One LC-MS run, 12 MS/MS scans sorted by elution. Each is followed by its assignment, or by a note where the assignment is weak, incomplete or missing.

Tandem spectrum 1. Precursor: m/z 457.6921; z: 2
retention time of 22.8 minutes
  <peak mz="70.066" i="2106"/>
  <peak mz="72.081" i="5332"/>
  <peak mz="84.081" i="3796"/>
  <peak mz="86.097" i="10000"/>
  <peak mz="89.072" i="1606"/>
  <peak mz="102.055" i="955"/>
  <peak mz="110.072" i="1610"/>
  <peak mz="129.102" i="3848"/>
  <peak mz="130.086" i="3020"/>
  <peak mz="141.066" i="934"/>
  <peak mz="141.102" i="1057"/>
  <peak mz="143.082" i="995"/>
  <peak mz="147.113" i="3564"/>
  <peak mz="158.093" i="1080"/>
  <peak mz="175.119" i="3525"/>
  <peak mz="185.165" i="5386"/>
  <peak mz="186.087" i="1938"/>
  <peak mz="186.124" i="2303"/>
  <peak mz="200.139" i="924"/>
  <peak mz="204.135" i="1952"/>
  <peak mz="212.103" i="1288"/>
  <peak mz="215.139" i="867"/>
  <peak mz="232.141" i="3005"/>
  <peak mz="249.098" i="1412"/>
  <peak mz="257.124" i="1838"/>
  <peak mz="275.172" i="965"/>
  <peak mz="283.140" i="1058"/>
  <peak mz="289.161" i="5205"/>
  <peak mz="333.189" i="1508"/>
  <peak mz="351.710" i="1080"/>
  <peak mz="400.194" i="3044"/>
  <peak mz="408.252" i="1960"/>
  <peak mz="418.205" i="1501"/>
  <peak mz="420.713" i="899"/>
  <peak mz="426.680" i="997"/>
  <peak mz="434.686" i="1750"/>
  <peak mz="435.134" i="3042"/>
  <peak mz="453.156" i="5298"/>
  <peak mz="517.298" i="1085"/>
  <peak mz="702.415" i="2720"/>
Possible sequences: no confident match

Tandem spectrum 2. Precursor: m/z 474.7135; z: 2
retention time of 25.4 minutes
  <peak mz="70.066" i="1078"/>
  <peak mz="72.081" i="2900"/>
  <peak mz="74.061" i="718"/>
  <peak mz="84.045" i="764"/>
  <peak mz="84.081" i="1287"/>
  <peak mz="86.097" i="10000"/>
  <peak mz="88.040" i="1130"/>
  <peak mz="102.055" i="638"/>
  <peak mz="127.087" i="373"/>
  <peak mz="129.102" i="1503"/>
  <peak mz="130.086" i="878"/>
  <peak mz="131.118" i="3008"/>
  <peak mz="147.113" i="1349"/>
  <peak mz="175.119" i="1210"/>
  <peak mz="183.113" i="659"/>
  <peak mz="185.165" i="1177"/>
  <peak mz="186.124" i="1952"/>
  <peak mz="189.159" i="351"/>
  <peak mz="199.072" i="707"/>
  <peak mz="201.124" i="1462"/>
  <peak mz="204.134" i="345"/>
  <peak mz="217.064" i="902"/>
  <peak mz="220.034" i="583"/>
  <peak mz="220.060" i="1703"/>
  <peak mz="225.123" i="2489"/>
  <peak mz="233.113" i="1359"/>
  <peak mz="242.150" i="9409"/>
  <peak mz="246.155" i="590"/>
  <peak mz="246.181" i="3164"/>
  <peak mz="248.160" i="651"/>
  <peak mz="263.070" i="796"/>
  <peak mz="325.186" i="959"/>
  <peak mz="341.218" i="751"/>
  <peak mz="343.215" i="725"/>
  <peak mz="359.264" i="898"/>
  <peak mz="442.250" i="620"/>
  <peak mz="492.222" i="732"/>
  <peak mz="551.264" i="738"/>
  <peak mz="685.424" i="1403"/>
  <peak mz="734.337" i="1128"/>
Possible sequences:
- DNQVDMAR	tentative, 60%
Ion assignments: y1 at 175.119, y2 at 246.155, y4 at 492.222, a1 at 88.040, V immonium at 72.081, Q-NH3 immonium at 84.045

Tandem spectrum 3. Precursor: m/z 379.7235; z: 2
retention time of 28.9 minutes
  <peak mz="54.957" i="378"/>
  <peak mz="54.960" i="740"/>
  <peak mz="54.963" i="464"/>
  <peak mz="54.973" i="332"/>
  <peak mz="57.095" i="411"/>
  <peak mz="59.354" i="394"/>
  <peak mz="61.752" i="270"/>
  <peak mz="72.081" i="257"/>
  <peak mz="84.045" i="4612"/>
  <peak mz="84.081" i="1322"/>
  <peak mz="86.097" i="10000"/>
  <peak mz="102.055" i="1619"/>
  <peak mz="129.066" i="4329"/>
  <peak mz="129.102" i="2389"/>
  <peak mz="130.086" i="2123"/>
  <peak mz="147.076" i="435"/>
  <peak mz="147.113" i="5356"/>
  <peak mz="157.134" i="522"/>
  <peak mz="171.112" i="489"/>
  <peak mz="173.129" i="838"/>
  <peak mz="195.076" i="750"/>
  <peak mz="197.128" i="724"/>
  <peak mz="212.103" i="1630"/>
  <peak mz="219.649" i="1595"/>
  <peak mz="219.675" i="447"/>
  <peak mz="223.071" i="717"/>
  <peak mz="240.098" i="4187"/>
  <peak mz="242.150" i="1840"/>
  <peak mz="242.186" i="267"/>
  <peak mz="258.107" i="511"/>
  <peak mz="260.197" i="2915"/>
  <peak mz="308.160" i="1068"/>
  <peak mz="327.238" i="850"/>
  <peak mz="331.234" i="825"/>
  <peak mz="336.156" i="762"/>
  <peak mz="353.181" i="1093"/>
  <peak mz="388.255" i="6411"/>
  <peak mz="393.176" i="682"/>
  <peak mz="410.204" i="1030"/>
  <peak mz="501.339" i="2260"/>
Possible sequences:
- EQLGAIK	good, 90%
Ion assignments: y1 at 147.113, y2 at 260.197, y3 at 331.234, y4 at 388.255, y5 at 501.339, b2 at 258.107, y1-H2O at 129.102, y1-NH3 at 130.086, y2-H2O at 242.186, b2-H2O at 240.098, b3-H2O at 353.181, b4-H2O at 410.204, a1 at 102.055, int GA at 129.066, int LG at 171.112, int QL at 242.150, E-H2O immonium at 84.045, K-NH3 immonium at 84.081, L/I immonium at 86.097

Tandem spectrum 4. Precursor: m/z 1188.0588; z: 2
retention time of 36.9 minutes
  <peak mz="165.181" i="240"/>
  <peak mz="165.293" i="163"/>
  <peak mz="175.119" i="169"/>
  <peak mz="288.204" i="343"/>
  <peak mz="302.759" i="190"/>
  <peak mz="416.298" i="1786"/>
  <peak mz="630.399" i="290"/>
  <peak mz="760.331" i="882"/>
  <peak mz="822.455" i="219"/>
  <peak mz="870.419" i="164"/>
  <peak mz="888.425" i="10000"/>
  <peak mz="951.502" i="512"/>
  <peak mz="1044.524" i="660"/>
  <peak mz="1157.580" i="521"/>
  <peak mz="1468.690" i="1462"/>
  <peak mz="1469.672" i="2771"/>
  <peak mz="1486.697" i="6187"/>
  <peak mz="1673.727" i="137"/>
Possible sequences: no confident match

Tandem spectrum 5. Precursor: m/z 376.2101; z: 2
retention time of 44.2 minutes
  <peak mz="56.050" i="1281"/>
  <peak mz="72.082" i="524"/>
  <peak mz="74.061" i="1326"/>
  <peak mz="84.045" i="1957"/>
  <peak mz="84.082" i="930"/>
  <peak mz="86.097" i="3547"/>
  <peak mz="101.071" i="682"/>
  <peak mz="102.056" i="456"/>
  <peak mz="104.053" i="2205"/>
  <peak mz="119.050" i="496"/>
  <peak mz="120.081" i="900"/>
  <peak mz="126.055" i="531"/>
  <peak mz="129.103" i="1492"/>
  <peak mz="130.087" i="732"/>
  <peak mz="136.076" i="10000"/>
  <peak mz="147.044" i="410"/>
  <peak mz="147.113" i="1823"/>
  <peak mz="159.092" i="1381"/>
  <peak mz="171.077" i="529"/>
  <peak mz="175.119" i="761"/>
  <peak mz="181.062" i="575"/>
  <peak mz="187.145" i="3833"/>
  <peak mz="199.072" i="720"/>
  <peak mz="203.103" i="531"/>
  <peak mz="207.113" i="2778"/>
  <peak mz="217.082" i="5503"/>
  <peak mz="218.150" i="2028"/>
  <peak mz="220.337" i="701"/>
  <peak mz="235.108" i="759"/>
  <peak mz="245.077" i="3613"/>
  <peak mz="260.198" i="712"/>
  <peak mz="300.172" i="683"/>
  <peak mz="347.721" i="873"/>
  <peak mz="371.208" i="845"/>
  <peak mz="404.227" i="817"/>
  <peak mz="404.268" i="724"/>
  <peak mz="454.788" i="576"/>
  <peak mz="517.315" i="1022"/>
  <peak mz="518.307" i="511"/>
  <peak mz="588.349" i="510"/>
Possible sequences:
- YAGKANK	tentative, 45%
Ion assignments: y1 at 147.113, y5 at 517.315, y6 at 588.349, b2 at 235.108, y1-H2O at 129.103, y1-NH3 at 130.087, a2 at 207.113, K-NH3 immonium at 84.082, Y immonium at 136.076

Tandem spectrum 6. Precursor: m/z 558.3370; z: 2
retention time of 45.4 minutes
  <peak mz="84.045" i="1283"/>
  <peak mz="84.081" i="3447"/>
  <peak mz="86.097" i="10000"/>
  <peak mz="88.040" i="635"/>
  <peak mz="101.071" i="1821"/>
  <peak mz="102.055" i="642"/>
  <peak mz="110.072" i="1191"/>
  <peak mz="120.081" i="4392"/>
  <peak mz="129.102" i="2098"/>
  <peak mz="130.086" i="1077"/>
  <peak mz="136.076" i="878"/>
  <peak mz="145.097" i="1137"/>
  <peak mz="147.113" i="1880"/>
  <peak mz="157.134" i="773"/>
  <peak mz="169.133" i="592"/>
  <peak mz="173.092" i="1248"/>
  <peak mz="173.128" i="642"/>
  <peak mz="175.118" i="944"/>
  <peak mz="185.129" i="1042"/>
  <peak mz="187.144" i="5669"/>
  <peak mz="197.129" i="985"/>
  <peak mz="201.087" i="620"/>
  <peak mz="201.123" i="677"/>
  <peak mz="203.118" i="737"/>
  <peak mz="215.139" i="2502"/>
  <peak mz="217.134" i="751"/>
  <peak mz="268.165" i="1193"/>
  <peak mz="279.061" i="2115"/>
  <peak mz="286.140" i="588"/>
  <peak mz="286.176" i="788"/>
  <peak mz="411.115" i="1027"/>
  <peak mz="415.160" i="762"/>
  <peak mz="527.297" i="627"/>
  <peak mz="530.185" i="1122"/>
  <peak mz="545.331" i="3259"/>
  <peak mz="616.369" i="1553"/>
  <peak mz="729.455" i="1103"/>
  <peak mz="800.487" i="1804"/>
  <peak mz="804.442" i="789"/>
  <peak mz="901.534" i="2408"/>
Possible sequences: not identified

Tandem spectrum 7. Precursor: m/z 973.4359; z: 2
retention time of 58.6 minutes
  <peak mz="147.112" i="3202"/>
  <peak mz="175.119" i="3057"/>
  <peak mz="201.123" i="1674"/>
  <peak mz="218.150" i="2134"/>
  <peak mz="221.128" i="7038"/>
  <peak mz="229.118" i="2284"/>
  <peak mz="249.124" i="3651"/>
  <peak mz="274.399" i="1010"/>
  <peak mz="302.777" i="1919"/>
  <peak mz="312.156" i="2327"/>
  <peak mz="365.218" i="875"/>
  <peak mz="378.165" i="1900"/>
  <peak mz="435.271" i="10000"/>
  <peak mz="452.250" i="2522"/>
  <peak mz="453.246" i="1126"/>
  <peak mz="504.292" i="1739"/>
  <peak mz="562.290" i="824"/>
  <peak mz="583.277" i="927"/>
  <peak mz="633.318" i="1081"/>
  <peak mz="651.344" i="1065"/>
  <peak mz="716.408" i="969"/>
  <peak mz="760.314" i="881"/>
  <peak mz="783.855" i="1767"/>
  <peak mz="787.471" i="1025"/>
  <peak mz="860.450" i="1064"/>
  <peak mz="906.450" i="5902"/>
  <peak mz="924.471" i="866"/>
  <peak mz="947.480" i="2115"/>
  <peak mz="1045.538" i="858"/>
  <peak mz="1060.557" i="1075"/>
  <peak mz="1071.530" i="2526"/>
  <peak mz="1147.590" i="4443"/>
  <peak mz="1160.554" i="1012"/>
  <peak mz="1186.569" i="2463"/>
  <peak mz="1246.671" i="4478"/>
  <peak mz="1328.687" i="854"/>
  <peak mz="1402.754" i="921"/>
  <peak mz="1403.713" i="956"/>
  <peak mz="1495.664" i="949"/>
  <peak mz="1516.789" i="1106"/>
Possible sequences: none found

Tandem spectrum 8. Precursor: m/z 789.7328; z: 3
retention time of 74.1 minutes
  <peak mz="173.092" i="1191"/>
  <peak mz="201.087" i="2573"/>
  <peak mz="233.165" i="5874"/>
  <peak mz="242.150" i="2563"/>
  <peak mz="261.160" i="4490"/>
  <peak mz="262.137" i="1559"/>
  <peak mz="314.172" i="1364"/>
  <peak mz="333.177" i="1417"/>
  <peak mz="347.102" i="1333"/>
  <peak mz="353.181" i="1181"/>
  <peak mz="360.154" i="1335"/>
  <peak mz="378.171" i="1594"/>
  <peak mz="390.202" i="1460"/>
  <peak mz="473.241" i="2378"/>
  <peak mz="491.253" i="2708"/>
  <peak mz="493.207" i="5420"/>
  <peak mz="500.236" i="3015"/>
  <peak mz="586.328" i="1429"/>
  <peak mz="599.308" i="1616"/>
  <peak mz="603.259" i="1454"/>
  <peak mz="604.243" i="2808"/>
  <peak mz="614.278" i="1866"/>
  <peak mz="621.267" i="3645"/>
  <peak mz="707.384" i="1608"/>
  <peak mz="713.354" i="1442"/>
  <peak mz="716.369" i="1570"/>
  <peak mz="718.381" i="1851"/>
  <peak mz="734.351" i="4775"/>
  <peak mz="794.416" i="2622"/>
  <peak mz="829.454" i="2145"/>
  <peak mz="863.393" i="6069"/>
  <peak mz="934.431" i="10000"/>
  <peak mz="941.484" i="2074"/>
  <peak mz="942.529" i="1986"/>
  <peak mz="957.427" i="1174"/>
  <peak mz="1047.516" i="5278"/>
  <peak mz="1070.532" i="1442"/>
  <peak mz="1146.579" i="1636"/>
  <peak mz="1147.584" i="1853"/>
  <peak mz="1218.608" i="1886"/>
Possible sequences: unidentified
A peptide near this m/z would explain some peaks: IFETINPTTAEVIAEIQC(cam)ADK/3 at m/z 788.40, with b2 at 261.160, y3 at 333.177, b3 at 390.202, b4 at 491.253, y4 at 493.207, y5 at 621.267, b6 at 718.381, y6 at 734.351, y7 at 863.393, y8 at 934.431, y9 at 1047.516, y10 at 1146.579

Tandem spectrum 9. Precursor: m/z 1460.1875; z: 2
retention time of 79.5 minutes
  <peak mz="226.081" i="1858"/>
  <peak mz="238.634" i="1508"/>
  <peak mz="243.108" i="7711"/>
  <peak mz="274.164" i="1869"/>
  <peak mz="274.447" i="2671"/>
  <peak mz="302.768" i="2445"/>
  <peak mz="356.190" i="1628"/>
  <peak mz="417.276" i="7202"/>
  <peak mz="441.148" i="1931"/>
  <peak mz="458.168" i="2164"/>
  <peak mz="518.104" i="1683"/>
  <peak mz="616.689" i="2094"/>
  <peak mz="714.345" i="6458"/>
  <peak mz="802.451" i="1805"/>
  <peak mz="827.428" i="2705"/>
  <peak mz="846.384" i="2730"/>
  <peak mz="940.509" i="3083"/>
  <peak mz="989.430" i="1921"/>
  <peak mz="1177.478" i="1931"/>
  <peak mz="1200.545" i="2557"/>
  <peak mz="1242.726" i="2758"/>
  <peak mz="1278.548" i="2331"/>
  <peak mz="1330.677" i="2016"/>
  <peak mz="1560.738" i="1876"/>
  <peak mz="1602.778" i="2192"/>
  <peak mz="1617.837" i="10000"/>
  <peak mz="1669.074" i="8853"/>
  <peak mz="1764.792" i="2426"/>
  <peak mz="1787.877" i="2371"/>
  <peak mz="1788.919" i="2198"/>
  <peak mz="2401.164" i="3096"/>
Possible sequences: no reliable match

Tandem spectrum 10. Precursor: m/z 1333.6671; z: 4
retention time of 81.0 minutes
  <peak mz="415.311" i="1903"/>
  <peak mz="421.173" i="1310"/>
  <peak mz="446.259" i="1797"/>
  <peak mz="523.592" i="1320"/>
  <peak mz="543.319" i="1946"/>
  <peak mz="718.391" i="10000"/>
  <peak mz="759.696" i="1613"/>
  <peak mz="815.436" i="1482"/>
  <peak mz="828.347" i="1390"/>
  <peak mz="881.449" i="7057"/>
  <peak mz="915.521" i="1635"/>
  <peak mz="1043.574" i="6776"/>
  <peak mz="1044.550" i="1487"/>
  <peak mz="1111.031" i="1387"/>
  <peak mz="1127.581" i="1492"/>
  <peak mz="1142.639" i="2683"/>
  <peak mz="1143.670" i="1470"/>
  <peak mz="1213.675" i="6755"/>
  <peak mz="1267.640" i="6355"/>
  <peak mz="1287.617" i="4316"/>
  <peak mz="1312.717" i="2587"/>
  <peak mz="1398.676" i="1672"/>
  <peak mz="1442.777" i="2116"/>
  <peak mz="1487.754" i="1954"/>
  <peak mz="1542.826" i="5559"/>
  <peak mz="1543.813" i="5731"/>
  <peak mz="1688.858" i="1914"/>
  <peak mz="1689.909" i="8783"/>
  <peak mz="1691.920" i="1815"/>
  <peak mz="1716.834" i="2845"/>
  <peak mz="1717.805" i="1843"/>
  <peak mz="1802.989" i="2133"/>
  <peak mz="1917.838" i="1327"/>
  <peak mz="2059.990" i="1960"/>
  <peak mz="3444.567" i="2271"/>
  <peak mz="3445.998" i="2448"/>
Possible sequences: unknown

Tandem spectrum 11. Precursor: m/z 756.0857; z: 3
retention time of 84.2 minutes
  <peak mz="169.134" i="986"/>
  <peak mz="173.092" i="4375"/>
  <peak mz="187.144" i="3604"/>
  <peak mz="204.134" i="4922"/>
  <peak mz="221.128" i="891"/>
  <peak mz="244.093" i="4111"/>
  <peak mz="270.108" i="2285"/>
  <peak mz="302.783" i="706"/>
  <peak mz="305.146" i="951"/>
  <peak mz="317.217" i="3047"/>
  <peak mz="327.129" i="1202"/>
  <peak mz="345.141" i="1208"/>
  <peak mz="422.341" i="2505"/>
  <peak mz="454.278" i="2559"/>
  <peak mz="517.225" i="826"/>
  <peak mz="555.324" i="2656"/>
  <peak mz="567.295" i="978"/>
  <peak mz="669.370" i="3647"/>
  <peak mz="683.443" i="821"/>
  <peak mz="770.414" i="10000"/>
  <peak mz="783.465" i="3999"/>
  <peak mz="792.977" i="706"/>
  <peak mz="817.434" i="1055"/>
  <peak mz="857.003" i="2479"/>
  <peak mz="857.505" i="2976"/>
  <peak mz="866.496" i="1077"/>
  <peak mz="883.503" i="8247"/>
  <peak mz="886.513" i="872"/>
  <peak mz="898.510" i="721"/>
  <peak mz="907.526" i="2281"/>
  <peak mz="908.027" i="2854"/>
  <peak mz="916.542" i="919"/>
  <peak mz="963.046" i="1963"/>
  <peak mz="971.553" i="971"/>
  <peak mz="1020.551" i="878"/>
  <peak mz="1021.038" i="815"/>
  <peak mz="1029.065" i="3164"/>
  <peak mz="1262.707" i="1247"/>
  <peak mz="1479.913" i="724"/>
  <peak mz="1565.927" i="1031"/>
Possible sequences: unknown

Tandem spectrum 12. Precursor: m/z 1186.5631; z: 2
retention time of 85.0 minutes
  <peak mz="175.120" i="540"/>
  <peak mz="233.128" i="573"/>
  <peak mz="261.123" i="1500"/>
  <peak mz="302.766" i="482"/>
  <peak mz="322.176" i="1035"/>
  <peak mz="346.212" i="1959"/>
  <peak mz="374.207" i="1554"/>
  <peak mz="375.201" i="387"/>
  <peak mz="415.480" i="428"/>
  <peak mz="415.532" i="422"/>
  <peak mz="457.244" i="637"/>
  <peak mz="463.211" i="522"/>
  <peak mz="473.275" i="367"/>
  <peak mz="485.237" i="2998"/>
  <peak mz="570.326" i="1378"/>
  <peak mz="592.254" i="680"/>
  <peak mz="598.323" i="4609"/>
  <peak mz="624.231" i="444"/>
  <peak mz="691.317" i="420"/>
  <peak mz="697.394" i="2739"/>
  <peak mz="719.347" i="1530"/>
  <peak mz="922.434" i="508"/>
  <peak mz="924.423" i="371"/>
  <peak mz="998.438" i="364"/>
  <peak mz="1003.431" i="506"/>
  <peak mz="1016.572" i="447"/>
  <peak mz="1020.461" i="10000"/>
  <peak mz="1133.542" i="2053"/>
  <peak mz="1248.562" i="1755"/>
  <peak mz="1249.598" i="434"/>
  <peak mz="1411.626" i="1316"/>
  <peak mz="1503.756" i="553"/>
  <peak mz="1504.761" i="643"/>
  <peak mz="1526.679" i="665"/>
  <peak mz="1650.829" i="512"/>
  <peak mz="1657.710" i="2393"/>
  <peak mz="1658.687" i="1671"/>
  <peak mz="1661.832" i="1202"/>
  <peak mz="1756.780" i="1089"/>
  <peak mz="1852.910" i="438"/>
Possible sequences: unidentified

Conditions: Sample organism: Drosophila melanogaster. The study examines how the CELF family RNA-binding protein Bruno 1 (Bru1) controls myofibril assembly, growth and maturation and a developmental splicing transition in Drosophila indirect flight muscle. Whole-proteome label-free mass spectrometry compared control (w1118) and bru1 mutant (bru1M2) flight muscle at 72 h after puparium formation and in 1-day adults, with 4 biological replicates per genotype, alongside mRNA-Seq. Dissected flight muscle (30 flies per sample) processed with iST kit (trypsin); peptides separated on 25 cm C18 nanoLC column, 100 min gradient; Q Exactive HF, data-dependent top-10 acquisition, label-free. Conditions of this sample: material: flight muscle. Proteins were subjected to digestion with trypsin. Spectra were acquired by HCD fragmentation; the instrument was Q Exactive HF.